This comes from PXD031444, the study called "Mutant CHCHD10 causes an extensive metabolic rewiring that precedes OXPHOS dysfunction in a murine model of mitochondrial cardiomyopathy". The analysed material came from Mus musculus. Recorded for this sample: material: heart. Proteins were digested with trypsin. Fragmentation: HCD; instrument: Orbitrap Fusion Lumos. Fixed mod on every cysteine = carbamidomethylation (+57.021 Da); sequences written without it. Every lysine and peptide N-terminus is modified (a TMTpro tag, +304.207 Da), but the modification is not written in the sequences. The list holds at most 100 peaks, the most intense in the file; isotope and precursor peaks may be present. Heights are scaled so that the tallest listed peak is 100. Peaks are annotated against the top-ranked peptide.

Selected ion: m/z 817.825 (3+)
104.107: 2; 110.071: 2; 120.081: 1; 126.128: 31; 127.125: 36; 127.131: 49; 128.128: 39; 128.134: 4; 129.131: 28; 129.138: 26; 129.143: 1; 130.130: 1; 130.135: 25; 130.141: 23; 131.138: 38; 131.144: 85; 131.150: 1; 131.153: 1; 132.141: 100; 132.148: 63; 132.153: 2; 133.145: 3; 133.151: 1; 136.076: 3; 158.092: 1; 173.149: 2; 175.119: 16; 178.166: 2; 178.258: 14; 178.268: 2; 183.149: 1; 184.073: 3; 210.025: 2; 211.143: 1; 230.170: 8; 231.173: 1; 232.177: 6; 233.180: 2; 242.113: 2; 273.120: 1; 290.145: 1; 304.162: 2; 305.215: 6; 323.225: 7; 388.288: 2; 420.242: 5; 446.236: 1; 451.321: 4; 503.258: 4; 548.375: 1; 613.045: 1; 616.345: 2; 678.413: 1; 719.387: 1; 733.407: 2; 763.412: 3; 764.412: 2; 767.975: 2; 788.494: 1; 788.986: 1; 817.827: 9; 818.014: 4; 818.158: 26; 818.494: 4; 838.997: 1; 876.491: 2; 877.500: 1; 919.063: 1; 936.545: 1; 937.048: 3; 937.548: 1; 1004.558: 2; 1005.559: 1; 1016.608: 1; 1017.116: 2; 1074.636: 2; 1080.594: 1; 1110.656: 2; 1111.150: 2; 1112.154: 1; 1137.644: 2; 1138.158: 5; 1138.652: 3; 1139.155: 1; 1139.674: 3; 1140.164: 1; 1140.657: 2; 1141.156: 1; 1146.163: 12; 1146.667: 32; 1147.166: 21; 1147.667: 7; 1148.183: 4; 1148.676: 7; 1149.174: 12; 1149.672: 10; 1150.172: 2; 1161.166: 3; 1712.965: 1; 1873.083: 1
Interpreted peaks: y(1) 175.119, y(2) 290.145, y(4) 446.236, y(5) 503.258, y(6) 616.345, y(7) 763.412, y(8) 876.491, y(9) 1004.558, y(12)(2+) 1016.608, b(1) 420.242, b(5)(2+) 788.494, y(1)-NH3 158.092, y(2)-NH3 273.120, precursor(3+) 817.827, imm. F 120.081, imm. Y 136.076, intact tag 305.215, reporter 126.128, reporter 127.125, reporter 127.131, reporter 128.128, reporter 128.134, reporter 129.131, reporter 129.138, reporter 129.143, reporter 130.130, reporter 130.135, reporter 130.141, reporter 131.138, reporter 131.144, reporter 131.150, reporter 132.141, reporter 132.148, reporter 132.153, reporter 133.145, reporter 133.151, y(7) iso1 764.412, precursor(3+) iso1 818.158, precursor(3+) iso2 818.494, y(8) iso1 877.500, y(9) iso1 1005.559, y(12)(2+) iso1 1017.116
Peptide call: DKYKQIFLGGVDR
Certainty: near certain
Mods: only the fixed ones
Monoisotopic mass: 2450.4467 Da
Intensity explained: 75%
Bonds covered: 9 of 12
Protein's organism: Mus musculus
Order not shown by the fragments: K2-K4, G10-V11